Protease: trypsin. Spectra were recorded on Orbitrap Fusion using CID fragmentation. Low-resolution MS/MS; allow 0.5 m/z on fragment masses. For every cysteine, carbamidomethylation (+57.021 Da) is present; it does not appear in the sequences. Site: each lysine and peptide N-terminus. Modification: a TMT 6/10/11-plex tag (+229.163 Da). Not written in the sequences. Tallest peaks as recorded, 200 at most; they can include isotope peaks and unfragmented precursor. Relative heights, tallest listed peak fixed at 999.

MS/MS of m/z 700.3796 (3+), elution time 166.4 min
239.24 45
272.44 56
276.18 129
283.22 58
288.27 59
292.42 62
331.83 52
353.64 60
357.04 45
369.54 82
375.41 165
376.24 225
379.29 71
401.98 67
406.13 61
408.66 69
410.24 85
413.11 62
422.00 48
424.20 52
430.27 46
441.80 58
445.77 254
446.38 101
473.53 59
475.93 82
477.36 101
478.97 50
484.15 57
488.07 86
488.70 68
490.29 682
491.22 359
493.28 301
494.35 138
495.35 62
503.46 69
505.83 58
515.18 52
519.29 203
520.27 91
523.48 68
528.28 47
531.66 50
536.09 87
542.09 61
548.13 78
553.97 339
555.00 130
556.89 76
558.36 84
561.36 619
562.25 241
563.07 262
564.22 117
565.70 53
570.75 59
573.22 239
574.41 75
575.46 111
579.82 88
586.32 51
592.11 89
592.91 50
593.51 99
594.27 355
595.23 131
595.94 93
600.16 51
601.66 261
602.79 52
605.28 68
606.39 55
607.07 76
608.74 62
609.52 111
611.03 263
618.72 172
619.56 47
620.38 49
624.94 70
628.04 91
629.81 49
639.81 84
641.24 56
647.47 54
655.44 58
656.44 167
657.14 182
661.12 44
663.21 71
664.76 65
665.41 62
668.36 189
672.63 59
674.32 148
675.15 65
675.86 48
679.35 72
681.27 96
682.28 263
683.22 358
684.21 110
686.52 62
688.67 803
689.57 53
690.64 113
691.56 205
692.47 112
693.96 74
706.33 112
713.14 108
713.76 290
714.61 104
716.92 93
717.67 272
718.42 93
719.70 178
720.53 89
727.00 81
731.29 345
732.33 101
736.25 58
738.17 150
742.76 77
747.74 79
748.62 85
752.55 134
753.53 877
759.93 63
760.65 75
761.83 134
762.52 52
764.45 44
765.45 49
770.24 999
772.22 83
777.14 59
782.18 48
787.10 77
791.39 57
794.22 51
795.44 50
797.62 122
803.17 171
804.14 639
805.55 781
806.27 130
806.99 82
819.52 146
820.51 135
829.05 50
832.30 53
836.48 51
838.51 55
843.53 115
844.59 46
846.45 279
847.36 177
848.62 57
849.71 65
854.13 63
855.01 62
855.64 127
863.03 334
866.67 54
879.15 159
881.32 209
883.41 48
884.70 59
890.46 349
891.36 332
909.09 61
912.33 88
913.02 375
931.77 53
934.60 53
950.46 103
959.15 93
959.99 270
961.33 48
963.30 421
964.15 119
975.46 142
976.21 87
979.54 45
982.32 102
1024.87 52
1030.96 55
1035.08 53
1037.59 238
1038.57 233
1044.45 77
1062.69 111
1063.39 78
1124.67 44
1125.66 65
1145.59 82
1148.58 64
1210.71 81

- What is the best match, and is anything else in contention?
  {"LSYILAFSEDGIADVTR": 0.99}

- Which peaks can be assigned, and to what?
  276.18 -> y(2); 375.41 -> y(3); 430.27 -> b(2); 490.29 -> y(4); 553.97 -> b(8)-H2O^2; 561.36 -> y(5); 562.25 -> y(5) M+1; 563.07 -> b(8)^2; 593.51 -> b(3); 674.32 -> y(6); 675.15 -> y(6) M+1; 706.33 -> b(4); 731.29 -> y(7); 732.33 -> y(7) M+1; 770.24 -> b(12)^2; 805.55 -> b(13)^2; 819.52 -> b(5); 846.45 -> y(8); 847.36 -> y(8) M+1; 863.03 -> b(14)^2; 879.15 -> y(16)^2; 890.46 -> b(6); 963.30 -> b(16)^2; 975.46 -> y(9); 1037.59 -> b(7); 1124.67 -> b(8)

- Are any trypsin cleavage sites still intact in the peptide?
  No, none.

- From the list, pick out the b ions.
  b2, b3, b4, b5, b6, b7, b8, b12, b13, b14 and b16.

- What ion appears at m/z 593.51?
  m/z 593.51: b(3), the first 3 residues (LSY), charge 1+.